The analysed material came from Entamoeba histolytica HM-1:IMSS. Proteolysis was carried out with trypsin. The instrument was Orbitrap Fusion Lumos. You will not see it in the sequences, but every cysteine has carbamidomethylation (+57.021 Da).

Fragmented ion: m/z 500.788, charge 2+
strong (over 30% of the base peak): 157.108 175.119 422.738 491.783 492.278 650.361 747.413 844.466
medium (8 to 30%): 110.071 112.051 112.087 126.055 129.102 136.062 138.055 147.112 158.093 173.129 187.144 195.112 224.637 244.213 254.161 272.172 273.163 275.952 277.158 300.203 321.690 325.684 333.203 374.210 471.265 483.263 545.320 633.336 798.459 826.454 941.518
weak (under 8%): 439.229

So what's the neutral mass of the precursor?
999.561 Da, which is the difference m/z − 1.00728 multiplied by 2.

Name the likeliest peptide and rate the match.
RPPPPPPSR
Confidence: 0.99
Close rivals: none close

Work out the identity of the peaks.
112.087 imm R-NH3, 157.108 y(1)-H2O, 158.093 y(1)-NH3, 175.119 y(1), 195.112 internal PP, 224.637 b(4)++, 254.161 b(2), 273.163 b(5)++, 277.158 y(5)++, 321.690 b(6)++, 325.684 y(6)++, 333.203 b(3)-H2O, 374.210 y(7)++, 422.738 y(8)++, 439.229 y(4)-NH3, 491.783 p-H2O++, 492.278 p-NH3++, 545.320 b(5), 633.336 y(6)-NH3, 650.361 y(6), 747.413 y(7), 798.459 a(8), 826.454 b(8), 844.466 y(8)

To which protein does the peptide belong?
SH3 domain protein (EHI_187770, C4M9I2), residues 296 to 304.

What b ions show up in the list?
b2, b4, b5, b6 and b8.